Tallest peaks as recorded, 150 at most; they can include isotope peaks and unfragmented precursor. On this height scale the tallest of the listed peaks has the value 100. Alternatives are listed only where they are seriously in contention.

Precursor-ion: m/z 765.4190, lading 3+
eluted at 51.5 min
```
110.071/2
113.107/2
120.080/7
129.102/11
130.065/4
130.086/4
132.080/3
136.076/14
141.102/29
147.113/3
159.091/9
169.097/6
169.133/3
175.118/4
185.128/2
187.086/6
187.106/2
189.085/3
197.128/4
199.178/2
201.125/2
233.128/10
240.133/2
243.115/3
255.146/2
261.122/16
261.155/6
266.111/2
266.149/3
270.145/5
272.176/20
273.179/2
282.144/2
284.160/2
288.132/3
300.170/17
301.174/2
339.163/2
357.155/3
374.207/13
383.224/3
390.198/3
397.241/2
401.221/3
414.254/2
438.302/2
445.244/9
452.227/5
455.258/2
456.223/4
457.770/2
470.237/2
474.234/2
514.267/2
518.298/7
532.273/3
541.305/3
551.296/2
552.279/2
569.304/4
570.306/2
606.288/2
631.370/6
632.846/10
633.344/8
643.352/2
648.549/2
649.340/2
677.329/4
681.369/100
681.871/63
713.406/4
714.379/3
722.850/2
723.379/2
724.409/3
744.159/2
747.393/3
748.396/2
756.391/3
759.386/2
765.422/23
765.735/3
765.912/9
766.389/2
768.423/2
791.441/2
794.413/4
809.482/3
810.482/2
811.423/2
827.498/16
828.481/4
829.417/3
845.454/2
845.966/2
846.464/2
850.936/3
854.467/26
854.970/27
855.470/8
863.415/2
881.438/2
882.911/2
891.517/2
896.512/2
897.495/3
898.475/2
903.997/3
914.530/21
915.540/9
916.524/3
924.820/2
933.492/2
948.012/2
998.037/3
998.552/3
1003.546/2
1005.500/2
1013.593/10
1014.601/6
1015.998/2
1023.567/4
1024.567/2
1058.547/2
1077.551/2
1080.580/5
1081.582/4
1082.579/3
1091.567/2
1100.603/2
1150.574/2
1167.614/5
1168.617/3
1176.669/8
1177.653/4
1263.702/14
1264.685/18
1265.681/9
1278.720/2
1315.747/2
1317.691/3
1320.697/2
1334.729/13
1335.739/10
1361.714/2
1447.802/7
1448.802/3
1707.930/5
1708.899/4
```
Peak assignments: 147.11: y1+; 261.16: y2+; 390.20: y3+; 518.30: y4+; 631.37: y5+; 827.50: y7+; 414.25: y7++; 914.53: y8+; 457.77: y8++; 1013.59: y9+; 1176.67: y10+; 1263.70: y11+; 1334.73: y12+; 1447.80: y13+; 724.41: y13++; 1707.93: y15+; 854.47: y15++; 904.00: y16++; 998.04: y18++; 300.17: b2+; 401.22: b3+; 129.10: y1-H2O+; 130.09: y1-NH3+; 187.09: y3-NH3++; 713.41: y6-NH3+; 809.48: y7-H2O+; 896.51: y8-H2O+; 897.50: y8-NH3+; 1317.69: y12-NH3+; 845.45: y15-H2O++; 845.97: y15-NH3++; 470.24: b4-H2O+; 569.30: b5-H2O+; 829.42: b7-H2O+; 272.18: a2+; 765.42: prec+++; 266.15: SVP-H2O internal; 284.16: SVP internal; 374.21: PYL internal; 397.24: SPVL internal; 445.24: PYLA internal; 474.23: WTSV internal; 532.27: PYLAS internal; 136.08: Y immonium; 159.09: W immonium; 273.18: a2+ isotope; 301.17: b2+ isotope; 570.31: b5-H2O+ isotope; 810.48: y7-H2O+ isotope; 846.46: y15-NH3++ isotope; 854.97: y15++ isotope; 855.47: y15++ 2nd isotope; 915.54: y8+ isotope; 1014.60: y9+ isotope; 1335.74: y12+ isotope; 1448.80: y13+ isotope
Top hit: IWTSVPYLASYVSPVLKENK
P(correct): 99%
Mods: none
Calculated mass: 2293.2358 Da
Precursor error: -0.3 ppm
Share of listed intensity explained: 45%
Neutral mass: 2293.235 Da
Stretches of unproven order: I1-W2, P6-Y7, P14-V15

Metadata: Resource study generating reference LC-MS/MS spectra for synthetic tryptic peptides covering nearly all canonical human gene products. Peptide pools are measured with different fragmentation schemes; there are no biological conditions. Sample details: run type: standard. Method used for fragmentation: HCD. The sample consists of synthetic peptides.